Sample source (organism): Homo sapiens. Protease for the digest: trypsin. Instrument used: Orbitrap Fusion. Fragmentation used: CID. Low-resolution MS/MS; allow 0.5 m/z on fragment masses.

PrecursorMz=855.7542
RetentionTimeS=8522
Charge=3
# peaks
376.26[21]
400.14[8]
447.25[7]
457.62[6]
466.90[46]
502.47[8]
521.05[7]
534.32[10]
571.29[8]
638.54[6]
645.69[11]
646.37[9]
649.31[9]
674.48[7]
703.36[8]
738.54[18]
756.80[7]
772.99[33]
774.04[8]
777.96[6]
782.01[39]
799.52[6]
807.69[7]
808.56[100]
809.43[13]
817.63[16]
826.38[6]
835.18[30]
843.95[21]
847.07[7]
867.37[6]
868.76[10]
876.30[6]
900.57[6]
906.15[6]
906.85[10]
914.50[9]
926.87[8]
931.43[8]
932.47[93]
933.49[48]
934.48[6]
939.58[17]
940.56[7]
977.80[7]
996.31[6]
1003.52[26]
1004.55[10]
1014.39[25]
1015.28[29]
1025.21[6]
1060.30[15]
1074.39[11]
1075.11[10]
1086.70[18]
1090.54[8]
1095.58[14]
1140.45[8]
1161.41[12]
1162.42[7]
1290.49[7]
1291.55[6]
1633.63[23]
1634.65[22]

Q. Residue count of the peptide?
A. 18 amino acid residues.

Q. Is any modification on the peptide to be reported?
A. Yes, the peptide bears a TMT 6/10/11-plex tag on the N-terminus and a TMT 6/10/11-plex tag on K18.

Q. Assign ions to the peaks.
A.
- y1 +K[TMT6plex], 376.26
- y2 +A, 447.25
- y3 +S, 534.32
- y4 +D, 649.31
- y6 +PW, 932.47
- y6++, 466.90
- y7 +A, 1003.52
- y7++, 502.47
- y8 +S, 1090.54
- y10++ +GQ, 638.54
- b5, 867.37
- b6 +F, 1014.39
- b7 +F, 1161.41
- b8 +E, 1290.49
- b8++, 645.69
- b9++ +G, 674.48
- b10++ +Q, 738.54
- b11++ +S, 782.01
- b12 +A, 1633.63
- b12++, 817.63
- b16++, 1060.30
- b17++ +A, 1095.58
- y6-H2O, 914.50
- b6-H2O, 996.31
- b11-H2O++, 772.99
- b12-H2O++, 808.56
- b17-H2O++, 1086.70
- y6 isotope, 933.49
- y7 isotope, 1004.55
- b7 isotope, 1162.42
- b8 isotope, 1291.55
- b12 isotope, 1634.65

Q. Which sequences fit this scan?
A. [TMT6plex]-EEYESFFEGQSAPWDSAK[TMT6plex], probability 90%

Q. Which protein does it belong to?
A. Receptor-type tyrosine-protein phosphatase mu (PTPRM, P28827), residues 902 to 919.

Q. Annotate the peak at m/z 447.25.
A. m/z 447.25, ion y2, the last 2 residues (AK), charge 1+.

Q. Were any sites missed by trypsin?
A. The peptide contains none.

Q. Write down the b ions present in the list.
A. b5, b6, b7, b8, b9, b10, b11, b12, b16 and b17.